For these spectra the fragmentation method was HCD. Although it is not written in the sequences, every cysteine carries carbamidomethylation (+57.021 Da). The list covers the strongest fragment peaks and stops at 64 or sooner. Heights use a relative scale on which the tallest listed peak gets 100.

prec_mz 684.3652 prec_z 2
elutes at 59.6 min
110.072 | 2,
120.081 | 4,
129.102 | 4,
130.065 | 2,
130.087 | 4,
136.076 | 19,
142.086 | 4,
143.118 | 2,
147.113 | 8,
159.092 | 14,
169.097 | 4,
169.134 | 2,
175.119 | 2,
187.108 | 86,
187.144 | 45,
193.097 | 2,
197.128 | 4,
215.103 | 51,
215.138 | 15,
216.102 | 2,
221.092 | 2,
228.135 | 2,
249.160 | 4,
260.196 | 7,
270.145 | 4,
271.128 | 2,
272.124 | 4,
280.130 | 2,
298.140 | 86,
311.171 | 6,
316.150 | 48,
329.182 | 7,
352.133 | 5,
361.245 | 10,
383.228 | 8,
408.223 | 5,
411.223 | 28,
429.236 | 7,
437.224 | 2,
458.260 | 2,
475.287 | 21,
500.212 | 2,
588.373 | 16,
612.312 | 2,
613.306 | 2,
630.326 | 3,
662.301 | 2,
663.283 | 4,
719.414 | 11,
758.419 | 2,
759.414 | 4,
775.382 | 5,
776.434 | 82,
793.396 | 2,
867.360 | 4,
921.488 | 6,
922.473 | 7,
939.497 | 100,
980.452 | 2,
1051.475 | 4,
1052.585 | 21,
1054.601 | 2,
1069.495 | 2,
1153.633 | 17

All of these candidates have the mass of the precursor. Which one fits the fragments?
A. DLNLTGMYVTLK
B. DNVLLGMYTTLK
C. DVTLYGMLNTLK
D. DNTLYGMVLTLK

Pick C, DVTLYGMLNTLK.

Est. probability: 99%
Assigned peaks: 939.497 [y8] | 298.140 [b3-H2O] | 187.108 [a2] | 776.434 [y7] | 215.103 [b2] | 316.150 [b3] | 187.144 [TL-CO internal] | 411.223 [b4-H2O] | 475.287 [y4] | 1052.585 [y9] | 136.076 [immonium Y] | 1153.633 [y10] | 588.373 [y5] | 215.138 [TL internal] | 719.414 [y6] | 361.245 [y3] | 147.113 [y1] | 329.182 [LNT internal] | 922.473 [y8-NH3] | 429.236 [b4] | 260.196 [y2] | 311.171 [LNT-H2O internal] | 921.488 [y8-H2O] | 352.133 [YGM internal] | 130.087 [y1-NH3] | 759.414 [y7-NH3] | 197.128 [TL-H2O internal] | 129.102 [y1-H2O] | 221.092 [YG internal] | 758.419 [y7-H2O] | 458.260 [y4-NH3] | 193.097 [YG-CO internal] | 228.135 [LN internal]